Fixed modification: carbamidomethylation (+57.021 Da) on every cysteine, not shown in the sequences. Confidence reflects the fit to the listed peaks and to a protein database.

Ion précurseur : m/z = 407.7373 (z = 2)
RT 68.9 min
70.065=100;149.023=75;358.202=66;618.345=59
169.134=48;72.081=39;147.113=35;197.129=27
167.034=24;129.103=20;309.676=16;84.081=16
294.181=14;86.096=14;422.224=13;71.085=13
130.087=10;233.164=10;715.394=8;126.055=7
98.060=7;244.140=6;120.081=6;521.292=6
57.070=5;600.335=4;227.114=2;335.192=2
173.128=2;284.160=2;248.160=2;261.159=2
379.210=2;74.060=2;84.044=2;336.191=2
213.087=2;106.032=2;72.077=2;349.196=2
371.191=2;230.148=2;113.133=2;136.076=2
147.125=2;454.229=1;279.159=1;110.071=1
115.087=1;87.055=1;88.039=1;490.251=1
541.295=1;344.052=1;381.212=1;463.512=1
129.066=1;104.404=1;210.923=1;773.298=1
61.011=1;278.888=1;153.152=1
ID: VPPVSSTK, near certain
Formula: C36H63N9O12
Precursor error: +0.5 ppm
Cleavages seen: 7 of 7
Observed mass: 813.460 Da
Peak assignments: P immonium 70.065 | y_7 2+ 358.202 | y_6 618.345 | a_2 169.134 | V immonium 72.081 | y_1 147.113 | b_2 197.129 | y_1-H2O 129.103 | y_6 2+ 309.676 | K-NH3 immonium 84.081 | b_3 294.181 | y_4 422.224 | y_1-NH3 130.087 | y_7 715.394 | y_5 521.292 | y_6-H2O 600.335 | y_3 335.192 | int. PVS 284.160 | y_2 248.160 | T immonium 74.060 | y_7-H2O 2+ 349.196 | int. PVSS 371.191 | y_2-H2O 230.148 | int. PPVS 381.212

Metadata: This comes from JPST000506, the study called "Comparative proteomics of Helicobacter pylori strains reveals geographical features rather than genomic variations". Enzyme: trypsin.